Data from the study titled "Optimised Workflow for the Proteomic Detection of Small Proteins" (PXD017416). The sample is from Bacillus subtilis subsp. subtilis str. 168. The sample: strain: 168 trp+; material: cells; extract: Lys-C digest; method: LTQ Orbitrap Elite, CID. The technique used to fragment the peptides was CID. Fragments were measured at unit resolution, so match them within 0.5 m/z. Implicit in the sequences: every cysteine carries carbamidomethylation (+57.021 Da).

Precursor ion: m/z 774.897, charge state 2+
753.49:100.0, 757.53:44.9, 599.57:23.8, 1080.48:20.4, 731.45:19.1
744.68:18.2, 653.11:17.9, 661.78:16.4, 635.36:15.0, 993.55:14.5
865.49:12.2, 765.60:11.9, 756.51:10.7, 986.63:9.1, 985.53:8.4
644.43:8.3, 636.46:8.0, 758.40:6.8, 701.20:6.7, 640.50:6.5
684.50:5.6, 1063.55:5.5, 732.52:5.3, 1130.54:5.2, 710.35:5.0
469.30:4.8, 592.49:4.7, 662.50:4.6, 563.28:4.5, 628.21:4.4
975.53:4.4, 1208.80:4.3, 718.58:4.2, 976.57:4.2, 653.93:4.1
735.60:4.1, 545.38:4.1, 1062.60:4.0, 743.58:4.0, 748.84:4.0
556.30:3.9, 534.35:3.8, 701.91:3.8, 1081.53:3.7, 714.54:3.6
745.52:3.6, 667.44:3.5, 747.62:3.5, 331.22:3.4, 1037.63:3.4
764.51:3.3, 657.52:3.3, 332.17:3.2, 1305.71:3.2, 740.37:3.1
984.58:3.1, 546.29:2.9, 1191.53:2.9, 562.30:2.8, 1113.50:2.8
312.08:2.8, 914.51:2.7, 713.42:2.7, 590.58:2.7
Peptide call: LLNQSQTETDK(+43.01)TK, probability 0.85
Formula: C63H109N19O26 | Theoretical neutral mass: 1547.7791 Da | Share of listed intensity explained: 38% | Cleavages seen: 8 of 12 | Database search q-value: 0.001 | Protein match: Oligopeptide-binding protein OppA (oppA, P24141) | Protein positions: 480-492 | Neutral mass: 1547.779 Da | Order not fixed by the main ion series: N3-Q4, K11-K13
Fragment ions: 469.30 = b4, 534.35 = y4, 556.30 = b5, 635.36 = y5, 636.46 = y5 isotope, 653.11 = y11-H2O++, 661.78 = y11++, 667.44 = b6-NH3, 684.50 = b6, 757.53 = a7, 764.51 = y6, 865.49 = y7, 914.51 = b8, 975.53 = y8-H2O, 993.55 = y8, 1062.60 = y9-H2O, 1063.55 = y9-NH3, 1080.48 = y9, 1081.53 = y9 isotope, 1113.50 = b10-NH3, 1130.54 = b10, 1191.53 = y10-NH3, 1305.71 = y11-NH3